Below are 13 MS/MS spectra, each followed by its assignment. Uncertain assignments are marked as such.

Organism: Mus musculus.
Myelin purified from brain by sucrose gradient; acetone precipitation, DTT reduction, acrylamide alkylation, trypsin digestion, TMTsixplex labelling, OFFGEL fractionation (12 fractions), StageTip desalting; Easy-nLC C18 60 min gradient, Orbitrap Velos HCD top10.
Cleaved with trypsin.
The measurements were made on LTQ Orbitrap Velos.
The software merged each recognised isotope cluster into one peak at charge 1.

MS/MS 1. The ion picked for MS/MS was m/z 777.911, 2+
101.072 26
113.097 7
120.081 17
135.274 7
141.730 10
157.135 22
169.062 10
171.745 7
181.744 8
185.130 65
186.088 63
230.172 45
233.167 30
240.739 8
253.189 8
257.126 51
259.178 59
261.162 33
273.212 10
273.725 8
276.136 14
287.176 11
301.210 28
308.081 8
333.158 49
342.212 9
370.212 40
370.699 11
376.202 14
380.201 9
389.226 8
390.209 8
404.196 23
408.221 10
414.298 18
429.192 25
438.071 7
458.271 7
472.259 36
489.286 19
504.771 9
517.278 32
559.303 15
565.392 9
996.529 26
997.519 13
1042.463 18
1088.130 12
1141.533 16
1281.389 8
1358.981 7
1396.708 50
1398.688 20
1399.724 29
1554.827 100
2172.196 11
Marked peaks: 230.172 is tag ion | 273.212 is a1+ | 301.210 is b1+ | 380.201 is y6++ | 414.298 is b2+ | 429.192 is y3-NH3+ | 559.303 is y4+ | 996.529 is b8+ | 1042.463 is y9+ | 1141.533 is y10+ | 1554.827 is precursor+
Best match: [+229.1629]-ALVGD[-18.0106]EAELPC[+71.0371]R
Posterior probability: 25%
Not ruled out: [+229.1629]-ALVGDE[-18.0106]AELPC[+71.0371]R [5%]; [+229.1629]-ALVGDEAE[-18.0106]LPC[+71.0371]R [5%]

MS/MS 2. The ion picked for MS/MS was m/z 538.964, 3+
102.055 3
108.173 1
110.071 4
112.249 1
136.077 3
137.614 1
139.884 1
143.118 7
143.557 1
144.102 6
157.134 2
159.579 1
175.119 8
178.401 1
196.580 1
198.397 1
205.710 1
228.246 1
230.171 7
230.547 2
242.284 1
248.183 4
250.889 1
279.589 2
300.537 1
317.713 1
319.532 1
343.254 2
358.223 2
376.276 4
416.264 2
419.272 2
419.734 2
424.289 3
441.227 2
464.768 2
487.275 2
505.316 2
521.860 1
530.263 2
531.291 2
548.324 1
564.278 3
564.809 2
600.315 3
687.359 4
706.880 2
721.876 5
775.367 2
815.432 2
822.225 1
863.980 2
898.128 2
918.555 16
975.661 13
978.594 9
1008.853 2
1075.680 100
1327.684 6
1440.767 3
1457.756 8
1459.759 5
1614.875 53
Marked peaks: 102.055 is E immonium | 175.119 is y1+ | 230.171 is tag ion | 358.223 is b1+ | 416.264 is y3+ | 464.768 is y7++ | 487.275 is b2+ | 531.291 is y4+ | 564.809 is y9++ | 600.315 is b8++ | 687.359 is b4+ | 1327.684 is b9+ | 1440.767 is b10+ | 1614.875 is precursor+
Best match: [+229.1629]-QEAEQLRN[+0.9840]QIR
Posterior probability: 70%

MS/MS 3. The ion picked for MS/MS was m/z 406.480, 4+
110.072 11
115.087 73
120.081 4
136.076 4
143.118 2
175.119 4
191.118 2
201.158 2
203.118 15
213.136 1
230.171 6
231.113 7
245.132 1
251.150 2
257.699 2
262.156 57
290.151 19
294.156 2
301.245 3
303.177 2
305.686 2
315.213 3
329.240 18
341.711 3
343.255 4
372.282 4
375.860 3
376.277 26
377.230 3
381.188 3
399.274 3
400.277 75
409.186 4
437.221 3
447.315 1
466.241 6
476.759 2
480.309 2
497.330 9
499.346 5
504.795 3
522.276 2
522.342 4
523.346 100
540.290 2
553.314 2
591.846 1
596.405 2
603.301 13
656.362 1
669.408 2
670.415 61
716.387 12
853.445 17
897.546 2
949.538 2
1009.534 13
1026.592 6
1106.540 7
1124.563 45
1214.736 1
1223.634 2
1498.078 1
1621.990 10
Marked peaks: 110.072 is H immonium | 136.076 is Y immonium | 175.119 is y1+ | 230.171 is tag ion | 294.156 is int(GVH) | 301.245 is a1+ | 303.177 is y2+ | 329.240 is b1+ | 372.282 is a2+ | 400.277 is b2+ | 409.186 is int(N[+0.9840]GVH) | 466.241 is y3+ | 476.759 is y7++ | 499.346 is b3+ | 603.301 is y4+ | 716.387 is y5+ | 853.445 is y6+ | 1009.534 is y8+ | 1124.563 is y9+ | 1223.634 is y10+
Best match: [+229.1629]-VAVN[+0.9840]GVHLHYQR
Posterior probability: 99%

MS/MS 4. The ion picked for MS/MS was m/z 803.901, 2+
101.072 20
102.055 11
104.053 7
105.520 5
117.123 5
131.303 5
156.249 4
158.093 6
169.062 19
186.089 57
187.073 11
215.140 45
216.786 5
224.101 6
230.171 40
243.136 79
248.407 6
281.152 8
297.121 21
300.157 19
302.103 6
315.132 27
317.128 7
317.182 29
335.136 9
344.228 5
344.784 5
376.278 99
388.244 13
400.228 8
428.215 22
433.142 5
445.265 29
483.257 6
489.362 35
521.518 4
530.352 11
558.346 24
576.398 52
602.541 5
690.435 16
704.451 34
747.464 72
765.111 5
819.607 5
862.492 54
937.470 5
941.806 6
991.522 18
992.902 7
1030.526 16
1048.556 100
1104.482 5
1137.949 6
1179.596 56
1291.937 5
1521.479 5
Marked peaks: 101.072 is Q immonium | 102.055 is E immonium | 104.053 is M immonium | 158.093 is int(GQ-CO) | 169.062 is int(EG-H2O) | 186.089 is int(GQ) | 187.073 is int(EG) | 215.140 is a2+ | 230.171 is tag ion | 243.136 is b2+ | 297.121 is int(EGQ-H2O) | 300.157 is b3+ | 315.132 is int(EGQ) | 317.128 is int(GQM) | 376.278 is y1+ | 428.215 is b4+ | 433.142 is int(MGED) | 489.362 is y2+ | 576.398 is y3+ | 690.435 is y4+ | 747.464 is y5+ | 862.492 is y6+ | 991.522 is y7+ | 1030.526 is y8-H2O+ | 1048.556 is y8+ | 1179.596 is y9+
Best match: LEGQMGEDGNSIK[+229.1629]
Posterior probability: 99%

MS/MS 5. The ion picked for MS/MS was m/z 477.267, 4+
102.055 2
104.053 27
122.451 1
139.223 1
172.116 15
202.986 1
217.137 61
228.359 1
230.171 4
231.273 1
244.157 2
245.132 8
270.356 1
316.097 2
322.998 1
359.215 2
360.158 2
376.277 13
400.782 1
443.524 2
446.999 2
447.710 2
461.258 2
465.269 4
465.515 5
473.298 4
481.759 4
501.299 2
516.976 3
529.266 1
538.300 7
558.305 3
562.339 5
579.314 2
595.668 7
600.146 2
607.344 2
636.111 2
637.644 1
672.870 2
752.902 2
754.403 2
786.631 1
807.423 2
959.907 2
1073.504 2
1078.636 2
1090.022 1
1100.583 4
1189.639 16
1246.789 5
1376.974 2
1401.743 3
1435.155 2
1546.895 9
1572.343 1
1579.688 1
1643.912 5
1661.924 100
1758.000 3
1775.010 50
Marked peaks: 102.055 is E immonium | 104.053 is M immonium | 217.137 is a2+ | 230.171 is tag ion | 244.157 is y2-H2O++ | 245.132 is b2+ | 359.215 is b4++ | 360.158 is b3+ | 376.277 is y1+ | 481.759 is y6++ | 538.300 is y7++ | 562.339 is y3+ | 1189.639 is y8+ | 1401.743 is b10+ | 1546.895 is y9+ | 1643.912 is y10-H2O+ | 1661.924 is y10+ | 1758.000 is y11-NH3+ | 1775.010 is y11+
Best match: MIDK[+229.1629]NLREDGEK[+229.1629]
Posterior probability: 99%

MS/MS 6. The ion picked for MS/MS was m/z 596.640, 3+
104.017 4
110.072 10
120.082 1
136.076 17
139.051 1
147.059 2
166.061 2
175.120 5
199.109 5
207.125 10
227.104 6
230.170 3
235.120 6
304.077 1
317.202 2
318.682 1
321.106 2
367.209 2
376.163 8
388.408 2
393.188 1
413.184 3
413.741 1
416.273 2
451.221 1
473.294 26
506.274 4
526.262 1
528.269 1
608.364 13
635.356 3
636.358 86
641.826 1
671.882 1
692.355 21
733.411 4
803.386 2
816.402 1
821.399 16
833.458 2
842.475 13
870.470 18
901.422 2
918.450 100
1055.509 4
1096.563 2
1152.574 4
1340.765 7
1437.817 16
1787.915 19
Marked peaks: 110.072 is H immonium | 136.076 is Y immonium | 175.120 is y1+ | 199.109 is int(PE-CO) | 207.125 is int(PH-CO) | 227.104 is int(PE) | 230.170 is tag ion | 235.120 is int(PH) | 317.202 is b1+ | 376.163 is y2-NH3+ | 393.188 is y2+ | 413.184 is int(PEW) | 416.273 is b2+ | 473.294 is b3+ | 506.274 is y3+ | 608.364 is a4+ | 636.358 is b4+ | 641.826 is b9++ | 692.355 is y4+ | 733.411 is b5+ | 803.386 is y5-H2O+ | 821.399 is y5+ | 842.475 is a6+ | 870.470 is b6+ | 901.422 is y6-NH3+ | 918.450 is y6+ | 1055.509 is y7+ | 1096.563 is b8+ | 1787.915 is precursor+
Best match: [+229.1629]-SVGYPHPEWIW[+31.9898]R
Posterior probability: 90%

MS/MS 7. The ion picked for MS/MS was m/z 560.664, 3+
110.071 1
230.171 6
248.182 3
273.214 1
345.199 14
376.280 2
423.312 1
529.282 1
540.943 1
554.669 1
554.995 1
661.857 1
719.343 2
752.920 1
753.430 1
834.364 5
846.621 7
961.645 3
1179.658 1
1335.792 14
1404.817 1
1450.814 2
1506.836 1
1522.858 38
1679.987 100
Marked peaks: 230.171 is tag ion | 345.199 is b1+ | 376.280 is y1+ | 554.669 is precursor-H2O+++ | 554.995 is precursor-NH3+++ | 719.343 is b5+ | 834.364 is b6+ | 846.621 is y3+ | 961.645 is y4+ | 1335.792 is y8+ | 1679.987 is precursor+
Best match: [+229.1629]-N[+0.9840]ATSDDIK[+229.1629]K[+229.1629]
Posterior probability: 75%
Not ruled out: [+229.1629]-SASDEDLK[+229.1629]K[+229.1629] [20%]

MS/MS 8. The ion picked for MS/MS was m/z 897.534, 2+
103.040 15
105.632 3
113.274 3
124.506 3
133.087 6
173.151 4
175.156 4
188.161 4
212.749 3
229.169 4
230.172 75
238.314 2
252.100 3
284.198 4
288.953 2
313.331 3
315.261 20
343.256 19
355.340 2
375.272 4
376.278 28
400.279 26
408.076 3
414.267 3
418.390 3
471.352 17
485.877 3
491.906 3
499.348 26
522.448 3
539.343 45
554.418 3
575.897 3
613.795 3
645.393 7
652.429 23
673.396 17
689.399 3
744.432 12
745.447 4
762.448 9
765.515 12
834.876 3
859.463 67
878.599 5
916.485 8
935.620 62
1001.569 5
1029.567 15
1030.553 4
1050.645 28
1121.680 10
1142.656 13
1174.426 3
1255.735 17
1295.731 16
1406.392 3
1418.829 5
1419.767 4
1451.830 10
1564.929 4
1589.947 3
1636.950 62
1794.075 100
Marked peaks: 230.172 is tag ion | 284.198 is int(GLL) | 315.261 is a1+ | 343.256 is b1+ | 376.278 is y1+ | 400.279 is b2+ | 471.352 is a3+ | 499.348 is b3+ | 539.343 is y2+ | 652.429 is y3+ | 673.396 is b4+ | 689.399 is y10-NH3++ | 744.432 is b5+ | 765.515 is y4+ | 859.463 is b6+ | 878.599 is y5+ | 916.485 is b7+ | 935.620 is y6+ | 1001.569 is a8+ | 1029.567 is b8+ | 1050.645 is y7+ | 1121.680 is y8+ | 1142.656 is b9+ | 1255.735 is b10+ | 1295.731 is y9+ | 1451.830 is y11+ | 1794.075 is precursor+
Best match: [+229.1629]-LGVC[+71.0371]AN[+0.9840]GLLIYK[+229.1629]
Posterior probability: 99%

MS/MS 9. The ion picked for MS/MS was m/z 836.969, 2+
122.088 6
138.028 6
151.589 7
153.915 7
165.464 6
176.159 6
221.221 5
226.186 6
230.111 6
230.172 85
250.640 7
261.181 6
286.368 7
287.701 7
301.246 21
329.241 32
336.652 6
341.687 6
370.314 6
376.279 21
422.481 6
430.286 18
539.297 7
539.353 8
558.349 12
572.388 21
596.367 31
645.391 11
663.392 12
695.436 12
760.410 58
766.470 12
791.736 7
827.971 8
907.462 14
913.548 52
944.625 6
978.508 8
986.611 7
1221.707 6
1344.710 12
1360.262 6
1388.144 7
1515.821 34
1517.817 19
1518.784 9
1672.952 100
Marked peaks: 230.172 is tag ion | 301.246 is a1+ | 329.241 is b1+ | 376.279 is y1+ | 430.286 is b2+ | 558.349 is b3+ | 596.367 is y3+ | 645.391 is b4+ | 695.436 is y4+ | 760.410 is b5+ | 766.470 is y5+ | 827.971 is precursor-H2O++ | 913.548 is y6+ | 978.508 is b7+ | 1344.710 is y10+ | 1672.952 is precursor+
Best match: [+229.1629]-VTQSN[+0.9840]FAVGYK[+229.1629]
Posterior probability: 99%

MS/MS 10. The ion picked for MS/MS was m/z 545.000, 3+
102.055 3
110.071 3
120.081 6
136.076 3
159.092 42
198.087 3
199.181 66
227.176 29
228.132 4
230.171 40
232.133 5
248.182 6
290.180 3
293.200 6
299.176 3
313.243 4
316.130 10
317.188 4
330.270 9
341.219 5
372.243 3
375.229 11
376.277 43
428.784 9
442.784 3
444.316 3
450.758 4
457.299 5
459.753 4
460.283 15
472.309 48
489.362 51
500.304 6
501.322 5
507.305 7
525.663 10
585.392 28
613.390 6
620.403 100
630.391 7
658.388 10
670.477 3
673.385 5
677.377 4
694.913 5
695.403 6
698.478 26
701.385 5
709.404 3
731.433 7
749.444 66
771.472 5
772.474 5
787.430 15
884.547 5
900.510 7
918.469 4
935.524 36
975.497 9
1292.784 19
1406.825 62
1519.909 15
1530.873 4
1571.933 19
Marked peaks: 102.055 is E immonium | 159.092 is W immonium | 199.181 is a2+ | 227.176 is b2+ | 228.132 is int(LN) | 230.171 is tag ion | 316.130 is int(WE) | 341.219 is b3+ | 375.229 is y4++ | 376.277 is y1+ | 442.784 is b5++ | 444.316 is int(NK[+229.1629]-CO) | 459.753 is y5-NH3++ | 472.309 is int(NK[+229.1629]) | 489.362 is y2+ | 507.305 is b6++ | 585.392 is int(LNK[+229.1629]) | 620.403 is y3+ | 658.388 is int(NK[+229.1629]W) | 673.385 is int(K[+229.1629]WE) | 694.913 is y7-H2O++ | 695.403 is y7-NH3++ | 698.478 is b4+ | 731.433 is y4-H2O+ | 749.444 is y4+ | 771.472 is int(LNK[+229.1629]W) | 787.430 is int(NK[+229.1629]WE) | 935.524 is y5+ | 1292.784 is y6+ | 1406.825 is y7+ | 1519.909 is y8+
Best match: ILNK[+229.1629]WEMLK[+229.1629]
Posterior probability: 99%

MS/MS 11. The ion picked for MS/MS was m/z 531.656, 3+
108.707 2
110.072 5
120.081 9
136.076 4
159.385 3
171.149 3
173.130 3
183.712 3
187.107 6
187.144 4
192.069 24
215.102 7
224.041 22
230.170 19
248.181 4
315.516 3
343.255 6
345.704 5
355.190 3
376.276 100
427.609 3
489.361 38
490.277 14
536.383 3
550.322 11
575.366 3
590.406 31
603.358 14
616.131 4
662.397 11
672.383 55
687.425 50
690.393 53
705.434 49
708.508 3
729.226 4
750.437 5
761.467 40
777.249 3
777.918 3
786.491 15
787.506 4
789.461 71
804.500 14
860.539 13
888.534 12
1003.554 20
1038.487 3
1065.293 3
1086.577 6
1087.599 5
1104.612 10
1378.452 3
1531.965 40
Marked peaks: 136.076 is Y immonium | 187.107 is int(SV) | 215.102 is int(VD) | 230.170 is tag ion | 345.704 is b6++ | 376.276 is y1+ | 489.361 is y2+ | 490.277 is b4+ | 575.366 is a5+ | 590.406 is y3+ | 603.358 is b5+ | 662.397 is y10++ | 672.383 is b6-H2O+ | 687.425 is y4-H2O+ | 690.393 is b6+ | 705.434 is y4+ | 761.467 is a7+ | 786.491 is y5-H2O+ | 789.461 is b7+ | 804.500 is y5+ | 860.539 is a8+ | 888.534 is b8+ | 1003.554 is b9+ | 1086.577 is b10-H2O+ | 1104.612 is b10+
Best match: RLGYISVVDTLK[+229.1629]
Posterior probability: 99%

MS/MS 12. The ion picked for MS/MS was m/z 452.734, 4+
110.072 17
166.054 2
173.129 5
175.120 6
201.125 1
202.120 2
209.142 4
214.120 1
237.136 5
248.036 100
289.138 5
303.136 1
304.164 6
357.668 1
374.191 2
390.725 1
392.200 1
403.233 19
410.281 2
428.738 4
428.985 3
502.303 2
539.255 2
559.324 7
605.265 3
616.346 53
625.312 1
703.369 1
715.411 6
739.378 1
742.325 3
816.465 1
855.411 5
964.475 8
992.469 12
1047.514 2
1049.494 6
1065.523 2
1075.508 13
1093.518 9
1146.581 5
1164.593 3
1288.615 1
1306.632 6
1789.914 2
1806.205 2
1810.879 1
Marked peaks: 110.072 is H immonium | 173.129 is int(TV-CO) | 175.120 is y1+ | 201.125 is int(TV) | 202.120 is y3++ | 209.142 is a2+ | 214.120 is int(VGG) | 237.136 is b2+ | 303.136 is b5++ | 304.164 is y2+ | 403.233 is y3+ | 502.303 is y4+ | 559.324 is y5+ | 605.265 is b5+ | 616.346 is y6+ | 625.312 is b11++ | 715.411 is y7+ | 742.325 is b6+ | 816.465 is y8+ | 855.411 is b7+ | 964.475 is a8+ | 992.469 is b8+ | 1065.523 is a9+ | 1075.508 is b9-H2O+ | 1093.518 is b9+ | 1288.615 is b12-H2O+ | 1306.632 is b12+
Best match: HVC[+71.0371]GHHLHTVGGVVER
Posterior probability: 99%

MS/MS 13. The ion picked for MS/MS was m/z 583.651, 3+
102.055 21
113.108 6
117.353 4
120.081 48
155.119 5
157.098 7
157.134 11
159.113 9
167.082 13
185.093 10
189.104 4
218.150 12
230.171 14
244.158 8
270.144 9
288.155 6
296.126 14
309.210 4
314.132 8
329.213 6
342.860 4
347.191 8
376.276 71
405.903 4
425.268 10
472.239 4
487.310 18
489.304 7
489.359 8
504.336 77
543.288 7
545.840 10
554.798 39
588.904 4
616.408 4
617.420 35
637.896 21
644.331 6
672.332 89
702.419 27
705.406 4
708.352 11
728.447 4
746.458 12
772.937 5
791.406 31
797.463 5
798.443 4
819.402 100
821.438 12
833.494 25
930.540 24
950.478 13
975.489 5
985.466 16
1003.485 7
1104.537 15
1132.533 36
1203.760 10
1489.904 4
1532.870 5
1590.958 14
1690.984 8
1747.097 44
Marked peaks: 102.055 is E immonium | 120.081 is F immonium | 157.098 is int(PS-CO) | 167.082 is int(PS-H2O) | 185.093 is int(PS) | 230.171 is tag ion | 244.158 is y2-NH3++ | 296.126 is int(PSE-H2O) | 309.210 is y3++ | 314.132 is int(PSE) | 376.276 is y1+ | 487.310 is y2-NH3+ | 504.336 is y2+ | 543.288 is b5+ | 617.420 is y3+ | 672.332 is b6+ | 728.447 is y4-H2O+ | 746.458 is y4+ | 791.406 is a7+ | 819.402 is b7+ | 833.494 is y5+ | 930.540 is y6+ | 975.489 is a9+ | 985.466 is b9-H2O+ | 1003.485 is b9+ | 1104.537 is a10+ | 1132.533 is b10+
Best match: DRGLTEFPSELQK[+229.1629]
Posterior probability: 99%